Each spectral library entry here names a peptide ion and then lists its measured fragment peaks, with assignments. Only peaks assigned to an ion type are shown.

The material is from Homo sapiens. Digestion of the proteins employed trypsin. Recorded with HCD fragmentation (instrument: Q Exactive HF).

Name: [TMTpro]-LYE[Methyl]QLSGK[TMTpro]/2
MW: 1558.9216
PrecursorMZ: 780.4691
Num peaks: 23
305.215 47 intact tag
307.129 5 int(YE[Methyl])
390.304 44 a1
418.299 100 b1
435.188 6 int(YE[Methyl]Q)
451.320 32 y1
508.342 36 y2
553.371 9 a2
581.363 50 b2
595.374 65 y3
696.427 8 a3
708.458 33 y4
724.422 39 b3
819.494 10 y5-NH3
824.485 12 a4
836.516 16 y5
852.480 59 b4
937.573 7 a5
965.565 30 b5
979.574 20 y6
1052.594 15 b6
1109.627 6 b7
1142.637 29 y7
Chance of being right: 0.90

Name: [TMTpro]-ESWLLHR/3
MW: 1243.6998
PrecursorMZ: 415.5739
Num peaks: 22
110.072 23 H immonium
156.593 7 y2++
158.092 10 y1-NH3
159.092 100 W immonium
175.119 68 y1
213.135 6 y3++
251.150 12 int(LH)
295.152 14 y2-NH3
305.215 19 intact tag
312.178 39 y2
406.262 8 a1
408.235 6 y3-NH3
425.262 80 y3
434.257 50 b1
493.295 11 a2
503.278 17 b2-H2O
521.288 77 b2
538.347 45 y4
679.375 24 a3
689.359 10 b3-H2O
707.369 31 b3
820.455 5 b4
Chance of being right: 0.99

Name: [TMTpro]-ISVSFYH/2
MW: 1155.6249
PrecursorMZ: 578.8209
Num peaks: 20
110.072 61 H immonium
120.081 23 F immonium
136.076 27 Y immonium
156.077 100 y1
301.130 7 y2-H2O
305.215 7 intact tag
319.140 12 y2
390.304 6 a1
418.299 15 b1
505.331 11 b2
576.407 4 a3
586.391 3 b3-H2O
604.400 11 b3
673.422 16 b4-H2O
691.432 26 b4
810.505 7 a5
820.491 12 b5-H2O
838.502 10 b5
973.567 4 a6
1001.560 3 b6
Chance of being right: 0.99

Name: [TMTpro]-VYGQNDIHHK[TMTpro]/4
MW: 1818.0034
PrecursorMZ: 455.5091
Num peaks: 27
101.071 6 Q immonium
110.072 29 H immonium
136.076 100 Y immonium
186.088 4 int(GQ)
221.092 2 int(YG)
230.077 3 int(ND)
251.150 4 int(IH)
275.126 3 int(HH)
294.693 15 y2++
305.215 24 intact tag
363.223 14 y3++
376.288 24 a1
404.283 88 b1
419.764 4 y4++
451.321 30 y1
477.278 3 y5++
480.221 3 int(NDIH)
525.787 3 y6-NH3++
534.301 8 y6++
567.348 16 b2
588.380 27 y2
589.818 6 y7-NH3++
618.327 6 y8-NH3++
624.369 9 b3
626.840 7 y8++
725.439 5 y3
752.427 2 b4
Chance of being right: 0.99